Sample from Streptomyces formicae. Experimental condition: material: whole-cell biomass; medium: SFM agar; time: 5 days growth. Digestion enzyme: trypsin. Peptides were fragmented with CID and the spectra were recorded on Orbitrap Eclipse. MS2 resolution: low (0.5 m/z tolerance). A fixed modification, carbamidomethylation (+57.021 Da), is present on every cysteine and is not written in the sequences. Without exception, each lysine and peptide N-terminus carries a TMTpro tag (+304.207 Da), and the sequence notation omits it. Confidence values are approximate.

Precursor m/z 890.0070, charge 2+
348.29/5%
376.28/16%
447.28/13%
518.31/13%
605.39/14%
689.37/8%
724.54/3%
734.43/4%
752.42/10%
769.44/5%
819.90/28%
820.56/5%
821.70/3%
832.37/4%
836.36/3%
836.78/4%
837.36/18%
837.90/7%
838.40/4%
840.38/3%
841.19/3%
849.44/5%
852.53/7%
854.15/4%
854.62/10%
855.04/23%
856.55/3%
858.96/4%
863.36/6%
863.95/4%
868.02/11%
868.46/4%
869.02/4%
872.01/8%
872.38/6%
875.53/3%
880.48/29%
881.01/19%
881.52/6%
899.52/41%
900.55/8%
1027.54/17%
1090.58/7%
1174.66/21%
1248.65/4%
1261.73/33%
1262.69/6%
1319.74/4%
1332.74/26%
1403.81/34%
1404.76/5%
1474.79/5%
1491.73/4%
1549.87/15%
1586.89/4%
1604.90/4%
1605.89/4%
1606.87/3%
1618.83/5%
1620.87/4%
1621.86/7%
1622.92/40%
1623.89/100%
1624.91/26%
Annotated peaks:
* 689.37 = y(7)
* 899.52 = y(9)
* 1027.54 = y(10)
* 1174.66 = y(11)
* 1261.73 = y(12)
* 1332.74 = y(13)
* 1403.81 = y(14)
* 376.28 = b(1)
* 447.28 = b(2)
* 518.31 = b(3)
* 605.39 = b(4)
* 752.42 = b(5)
* 880.48 = b(6)
* 1090.58 = b(8)
* 1248.65 = b(10)
* 1319.74 = b(11)
* 1491.73 = b(13)
* 1604.90 = b(14)
* 734.43 = b(5)-H2O
* 863.36 = b(6)-NH3
* 1474.79 = b(13)-NH3
* 1586.89 = b(14)-H2O
* 348.29 = a(1)
* 724.54 = a(5)
* 852.53 = a(6)
* 881.01 = parent-H2O 2+
* 900.55 = y(9) 13C
* 1262.69 = y(12) 13C
* 1404.76 = y(14) 13C
* 1605.89 = b(14) 13C
Putative peptide: AAASFQPLGTAATIR
Assignment confidence: very strong, 99%
Elemental formula: C73[13C]7H132N20[15N]2O23
Theoretical neutral mass: 1778.0011 Da
Cleavages seen: 11 of 14
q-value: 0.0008
Precursor neutral mass: 1777.999 Da
Order not shown by the fragments: P7-L8, G9-T10, A12-T13